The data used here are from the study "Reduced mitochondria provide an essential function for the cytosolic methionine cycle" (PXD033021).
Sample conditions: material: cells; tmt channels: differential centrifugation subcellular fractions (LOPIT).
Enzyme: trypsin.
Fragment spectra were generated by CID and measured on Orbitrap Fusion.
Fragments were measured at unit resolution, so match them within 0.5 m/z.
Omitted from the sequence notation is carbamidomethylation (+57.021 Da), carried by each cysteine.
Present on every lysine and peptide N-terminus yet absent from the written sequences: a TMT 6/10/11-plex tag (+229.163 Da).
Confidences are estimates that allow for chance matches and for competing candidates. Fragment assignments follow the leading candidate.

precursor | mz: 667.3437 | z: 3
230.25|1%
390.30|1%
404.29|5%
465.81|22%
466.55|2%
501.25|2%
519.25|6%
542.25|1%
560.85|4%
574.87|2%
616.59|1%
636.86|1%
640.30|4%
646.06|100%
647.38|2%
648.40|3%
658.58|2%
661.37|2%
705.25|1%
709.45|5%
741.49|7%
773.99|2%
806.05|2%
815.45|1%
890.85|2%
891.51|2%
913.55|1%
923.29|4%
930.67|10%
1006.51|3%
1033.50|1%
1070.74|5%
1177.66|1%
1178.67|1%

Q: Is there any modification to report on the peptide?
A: Yes, report oxidation on M7.

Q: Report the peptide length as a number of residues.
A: Length: 13 residues.

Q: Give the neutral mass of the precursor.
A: From (m/z − 1.00728) × 3 we get 1999.009 Da.

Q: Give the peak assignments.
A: y4 (519.25); y9 (1070.74); b4 (930.67); b4++ (465.81); b6++ +AF (574.87); b7++ +M[+15.9949] (648.40); b9++ +AD (741.49); b10++ +E (806.05); prec-H2O+++ (661.37)

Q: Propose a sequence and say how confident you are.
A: EKVDAFM[+15.9949]ADETNR
Chance of being right: 99%

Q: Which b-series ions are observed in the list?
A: b4, b6, b7, b9 and b10.